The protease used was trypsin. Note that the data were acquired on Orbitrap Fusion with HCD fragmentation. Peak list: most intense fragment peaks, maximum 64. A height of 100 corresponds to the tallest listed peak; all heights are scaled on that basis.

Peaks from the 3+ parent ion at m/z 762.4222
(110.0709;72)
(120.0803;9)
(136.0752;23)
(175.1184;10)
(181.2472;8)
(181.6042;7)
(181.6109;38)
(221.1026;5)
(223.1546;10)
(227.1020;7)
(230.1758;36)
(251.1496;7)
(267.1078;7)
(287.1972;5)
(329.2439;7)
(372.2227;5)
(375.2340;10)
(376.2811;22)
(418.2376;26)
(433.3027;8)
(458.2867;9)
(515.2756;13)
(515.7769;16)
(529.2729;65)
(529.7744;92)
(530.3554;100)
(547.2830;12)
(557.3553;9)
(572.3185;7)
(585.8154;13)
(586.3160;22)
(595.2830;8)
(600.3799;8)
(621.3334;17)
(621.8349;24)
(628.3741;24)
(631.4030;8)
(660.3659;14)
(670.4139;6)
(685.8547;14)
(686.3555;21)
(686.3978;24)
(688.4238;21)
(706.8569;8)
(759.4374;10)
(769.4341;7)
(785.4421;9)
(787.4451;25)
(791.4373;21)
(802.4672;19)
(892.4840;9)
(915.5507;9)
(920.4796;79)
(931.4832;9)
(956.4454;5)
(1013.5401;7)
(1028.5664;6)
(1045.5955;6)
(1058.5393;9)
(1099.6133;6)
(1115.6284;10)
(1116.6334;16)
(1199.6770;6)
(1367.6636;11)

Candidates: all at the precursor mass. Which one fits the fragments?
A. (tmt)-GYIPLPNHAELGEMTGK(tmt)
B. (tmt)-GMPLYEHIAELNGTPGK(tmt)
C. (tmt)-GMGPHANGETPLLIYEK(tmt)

(tmt)-GMPLYEHIAELNGTPGK(tmt), labeled B. Totals of matched b and y ions: 4 for A, 17 for B and 3 for C.

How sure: 0.99
Identified fragments:
y3	530.36
b6	920.48
immonium H	110.07
b7++	529.27
b2	418.24
b4	628.37
b9++ isotope	621.83
immonium Y	136.08
y1	376.28
b5	791.44
b10++ isotope	686.36
y5	688.42
y6	802.47
b9++	621.33
b10++	685.85
b8++	585.82
y9	1115.63
int(HI-CO)	223.15
y7	915.55
y7++	458.29
a6	892.48
y6-NH3	785.44
y2	433.30
y4	631.40
a4	600.38
int(HI)	251.15
y5-H2O	670.41
b1	287.20